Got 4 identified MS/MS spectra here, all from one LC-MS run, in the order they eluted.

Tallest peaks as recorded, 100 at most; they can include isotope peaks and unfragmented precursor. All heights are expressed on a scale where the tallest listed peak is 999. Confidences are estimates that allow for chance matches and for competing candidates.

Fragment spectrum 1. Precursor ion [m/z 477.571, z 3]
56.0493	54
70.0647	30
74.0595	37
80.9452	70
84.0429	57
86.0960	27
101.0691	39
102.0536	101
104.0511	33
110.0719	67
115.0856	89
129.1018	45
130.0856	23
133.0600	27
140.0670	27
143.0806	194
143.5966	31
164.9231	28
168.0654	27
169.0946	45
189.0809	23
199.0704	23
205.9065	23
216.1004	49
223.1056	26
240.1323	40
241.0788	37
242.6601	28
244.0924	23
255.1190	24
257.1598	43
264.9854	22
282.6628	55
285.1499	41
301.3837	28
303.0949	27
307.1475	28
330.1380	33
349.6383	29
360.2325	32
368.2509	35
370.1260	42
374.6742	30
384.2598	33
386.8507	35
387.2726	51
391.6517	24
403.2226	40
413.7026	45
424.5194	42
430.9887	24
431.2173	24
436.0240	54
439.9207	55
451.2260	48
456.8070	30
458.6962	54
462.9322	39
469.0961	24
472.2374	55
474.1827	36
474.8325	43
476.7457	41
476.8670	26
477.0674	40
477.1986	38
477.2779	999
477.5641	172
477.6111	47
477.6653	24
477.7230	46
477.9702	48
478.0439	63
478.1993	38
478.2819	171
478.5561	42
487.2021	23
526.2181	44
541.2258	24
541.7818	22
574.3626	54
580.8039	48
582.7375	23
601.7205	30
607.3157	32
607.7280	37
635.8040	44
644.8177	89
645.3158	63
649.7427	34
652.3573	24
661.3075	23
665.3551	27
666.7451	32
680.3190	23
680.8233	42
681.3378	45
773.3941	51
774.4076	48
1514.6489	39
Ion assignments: 773.3941 = y7+ | 644.8177 = y11++ | 680.3190 = y12++ | 143.0806 = b2+ | 413.7026 = b8++ | 635.8040 = y11-H2O++ | 115.0856 = a2+ | 477.5641 = precursor+++ | 70.0647 = imm P | 84.0429 = imm E-H2O | 86.0960 = imm L/I | 102.0536 = imm E | 104.0511 = imm M | 645.3158 = y11++ 13C
Best hit: AAEEEKPAMDALR
Estimated probability: 99%
Could also be: nothing close

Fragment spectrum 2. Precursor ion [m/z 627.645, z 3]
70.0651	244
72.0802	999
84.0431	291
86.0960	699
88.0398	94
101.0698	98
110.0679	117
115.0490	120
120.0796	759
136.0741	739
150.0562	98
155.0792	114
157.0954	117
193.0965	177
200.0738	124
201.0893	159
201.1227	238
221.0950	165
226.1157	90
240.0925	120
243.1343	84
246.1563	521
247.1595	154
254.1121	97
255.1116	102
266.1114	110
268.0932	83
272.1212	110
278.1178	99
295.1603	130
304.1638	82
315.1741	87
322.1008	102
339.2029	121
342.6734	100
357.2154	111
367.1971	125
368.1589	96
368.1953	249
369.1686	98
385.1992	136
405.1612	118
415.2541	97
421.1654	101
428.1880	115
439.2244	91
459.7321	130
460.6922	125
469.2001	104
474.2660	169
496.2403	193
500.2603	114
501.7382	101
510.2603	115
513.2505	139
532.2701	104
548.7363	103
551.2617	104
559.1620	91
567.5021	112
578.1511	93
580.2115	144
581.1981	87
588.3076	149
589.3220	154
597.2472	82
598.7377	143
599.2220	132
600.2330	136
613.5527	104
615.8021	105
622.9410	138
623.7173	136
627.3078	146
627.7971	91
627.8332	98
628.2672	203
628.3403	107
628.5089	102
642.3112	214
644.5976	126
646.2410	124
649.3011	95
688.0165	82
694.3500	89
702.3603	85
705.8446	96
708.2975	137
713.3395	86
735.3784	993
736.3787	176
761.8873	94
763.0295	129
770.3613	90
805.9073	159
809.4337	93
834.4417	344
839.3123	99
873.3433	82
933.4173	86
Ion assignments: 246.1563 = y2+ | 474.2660 = y4+ | 588.3076 = y5+ | 735.3784 = y6+ | 368.1953 = y6++ | 834.4417 = y7+ | 201.0893 = b2+ | 272.1212 = b3+ | 385.1992 = b4+ | 642.3112 = b6+ | 713.3395 = b7+ | 770.3613 = b8+ | 933.4173 = b9+ | 254.1121 = b3-H2O+ | 367.1971 = b4-H2O+ | 496.2403 = b5-H2O+ | 243.1343 = internal IE | 72.0802 = imm V | 84.0431 = imm E-H2O | 86.0960 = imm L/I | 88.0398 = imm D | 101.0698 = imm Q | 120.0796 = imm F | 136.0741 = imm Y | 247.1595 = y2+ 13C | 736.3787 = y6+ 13C
Best hit: EAAIEQAGYNVFNLDAR
Estimated probability: 99%
Could also be: nothing close

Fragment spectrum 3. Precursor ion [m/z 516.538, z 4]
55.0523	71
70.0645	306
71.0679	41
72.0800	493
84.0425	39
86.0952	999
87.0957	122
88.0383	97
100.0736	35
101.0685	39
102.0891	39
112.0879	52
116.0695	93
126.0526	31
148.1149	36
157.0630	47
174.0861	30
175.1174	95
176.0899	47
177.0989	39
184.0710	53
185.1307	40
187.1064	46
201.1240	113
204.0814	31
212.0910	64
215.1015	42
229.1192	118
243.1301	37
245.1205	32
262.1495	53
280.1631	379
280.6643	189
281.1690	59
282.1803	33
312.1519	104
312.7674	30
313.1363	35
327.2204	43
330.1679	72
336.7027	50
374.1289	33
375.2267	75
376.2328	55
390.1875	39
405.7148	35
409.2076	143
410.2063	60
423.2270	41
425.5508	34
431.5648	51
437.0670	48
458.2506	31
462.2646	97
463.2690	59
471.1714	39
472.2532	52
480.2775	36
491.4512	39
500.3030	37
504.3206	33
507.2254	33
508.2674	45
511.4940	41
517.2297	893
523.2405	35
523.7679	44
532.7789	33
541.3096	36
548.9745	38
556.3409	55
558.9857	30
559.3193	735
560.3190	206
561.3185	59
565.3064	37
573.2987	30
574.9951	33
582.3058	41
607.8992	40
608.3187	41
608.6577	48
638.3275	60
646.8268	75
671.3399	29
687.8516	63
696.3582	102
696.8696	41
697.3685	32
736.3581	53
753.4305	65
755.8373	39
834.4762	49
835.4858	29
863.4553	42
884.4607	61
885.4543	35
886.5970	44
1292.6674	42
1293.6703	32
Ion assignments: 175.1174 = y1+ | 262.1495 = y2+ | 375.2267 = y3+ | 462.2646 = y4+ | 559.3193 = y5+ | 280.1631 = y5++ | 336.7027 = y6++ | 753.4305 = y14++ | 229.1192 = b2+ | 884.4607 = b8+ | 1292.6674 = b12+ | 646.8268 = b12++ | 696.3582 = b13++ | 245.1205 = y2-NH3+ | 541.3096 = y5-H2O+ | 638.3275 = b12-NH3++ | 687.8516 = b13-NH3++ | 88.0383 = a1+ | 201.1240 = a2+ | 187.1064 = internal VD-CO | 215.1015 = internal VD | 312.1519 = internal PVD | 409.2076 = internal PPVD | 70.0645 = imm P | 72.0800 = imm V | 84.0425 = imm Q-NH3 | 86.0952 = imm L/I | 112.0879 = imm R-NH3 | 71.0679 = imm P 13C | 280.6643 = y5++ 13C | 281.1690 = y5++ 13C2 | 463.2690 = y4+ 13C | 560.3190 = y5+ 13C | 561.3185 = y5+ 13C2 | 1293.6703 = b12+ 13C
Best hit: DLNSQGLRPPVDVLPSLSR
Estimated probability: 99%
Could also be: nothing close

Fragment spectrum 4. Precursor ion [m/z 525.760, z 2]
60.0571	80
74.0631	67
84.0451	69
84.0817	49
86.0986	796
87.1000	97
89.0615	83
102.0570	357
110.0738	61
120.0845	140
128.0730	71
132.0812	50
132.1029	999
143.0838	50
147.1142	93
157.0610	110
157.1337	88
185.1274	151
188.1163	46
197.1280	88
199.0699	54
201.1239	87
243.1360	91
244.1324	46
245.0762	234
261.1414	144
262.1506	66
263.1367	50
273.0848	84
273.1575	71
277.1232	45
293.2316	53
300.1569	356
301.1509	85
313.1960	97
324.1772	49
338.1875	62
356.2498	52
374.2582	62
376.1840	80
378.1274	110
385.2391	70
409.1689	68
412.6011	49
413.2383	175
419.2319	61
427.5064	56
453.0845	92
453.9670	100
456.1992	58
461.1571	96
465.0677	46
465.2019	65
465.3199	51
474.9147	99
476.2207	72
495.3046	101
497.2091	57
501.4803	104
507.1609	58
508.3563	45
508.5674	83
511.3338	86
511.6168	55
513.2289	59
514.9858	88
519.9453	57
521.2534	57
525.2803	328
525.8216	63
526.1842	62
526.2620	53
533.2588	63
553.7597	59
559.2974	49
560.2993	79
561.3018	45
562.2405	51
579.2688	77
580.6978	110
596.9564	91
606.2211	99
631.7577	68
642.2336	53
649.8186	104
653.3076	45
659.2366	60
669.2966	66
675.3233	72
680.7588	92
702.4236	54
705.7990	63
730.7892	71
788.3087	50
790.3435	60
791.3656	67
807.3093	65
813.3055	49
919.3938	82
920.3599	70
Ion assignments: 132.1029 = y1+ | 261.1414 = y2+ | 185.1274 = b2+ | 300.1569 = b3+ | 413.2383 = b4+ | 560.2993 = b5+ | 675.3233 = b6+ | 790.3435 = b7+ | 919.3938 = b8+ | 243.1360 = y2-H2O+ | 157.1337 = a2+ | 385.2391 = a4+ | 376.1840 = internal DLF | 378.1274 = internal FDD | 84.0451 = imm E-H2O | 86.0986 = imm L/I | 561.3018 = b5+ 13C
Best hit: LADLFDDEL
Estimated probability: 90%
Could also be: nothing close

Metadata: The sample is from Haloferax mediterranei ATCC 33500. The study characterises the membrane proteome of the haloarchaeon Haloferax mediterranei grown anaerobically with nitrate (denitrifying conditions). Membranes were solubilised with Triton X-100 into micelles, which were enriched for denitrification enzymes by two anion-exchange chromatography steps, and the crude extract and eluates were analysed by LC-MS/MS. Sample conditions: strain: R-4 (ATCC 33500); material: membrane fraction (detergent micelles); genotype: wild type; treatment: anaerobic with 50 mM nitrate (denitrifying); time: 6 days anaerobic incubation; medium: 20% salt water with 0.5% yeast extract; extract: Triton X-100 solubilised membrane proteins; method: reversed-phase peptide LC, positive ESI QTOF, Auto MS/MS. Peptides were produced with trypsin as the protease. Fragmentation: CID.